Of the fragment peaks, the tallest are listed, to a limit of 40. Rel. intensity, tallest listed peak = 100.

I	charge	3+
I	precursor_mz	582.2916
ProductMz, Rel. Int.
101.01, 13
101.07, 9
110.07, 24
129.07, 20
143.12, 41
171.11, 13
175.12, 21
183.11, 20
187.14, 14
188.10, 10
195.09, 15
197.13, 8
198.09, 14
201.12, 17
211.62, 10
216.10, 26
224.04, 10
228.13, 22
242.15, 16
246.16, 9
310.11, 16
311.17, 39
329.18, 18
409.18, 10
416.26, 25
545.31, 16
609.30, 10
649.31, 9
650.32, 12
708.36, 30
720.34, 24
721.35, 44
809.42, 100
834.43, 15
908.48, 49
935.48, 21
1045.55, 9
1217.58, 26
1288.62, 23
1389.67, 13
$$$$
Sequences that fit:
1. AGLNTAN(deam)GHVTYEAVAR, good, 95%
Elemental formula: C74H117N23O26; Matched intensity: 79%; Bonds covered: 13 of 16; Protein: Alanine dehydrogenase (ald, Q08352); Residues: 340-356; Protein's organism: Bacillus subtilis; Neutral mass: 1743.853 Da; Order not fixed by the main ion series: A1-G2, N7-G8, A14-V15
Assigned peaks:
ion	m/z
a(2)	101.07
imm. H	110.07
b(2)	129.07
int GL-28	143.12
int GL	171.11
y(1)	175.12
int VT-18	183.11
int NT-28	188.10
int GH	195.09
int NT-18	198.09
int VT	201.12
int NT	216.10
int LN	228.13
b(3)	242.15
y(2)	246.16
int N(deam)GH	310.11
int LNT-18	311.17
int LNT	329.18
int N(deam)GHV	409.18
y(4)	416.26
y(5)	545.31
y(11)^2	609.30
y(6)	708.36
y(7)	809.42
y(8)	908.48
y(9)	1045.55
y(11)	1217.58
y(12)	1288.62
y(13)	1389.67

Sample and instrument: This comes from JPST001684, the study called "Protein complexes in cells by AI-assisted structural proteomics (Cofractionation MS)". Source species: Bacillus subtilis subsp. subtilis str. 168. The proteins were cleaved with trypsin. The data come from Q Exactive.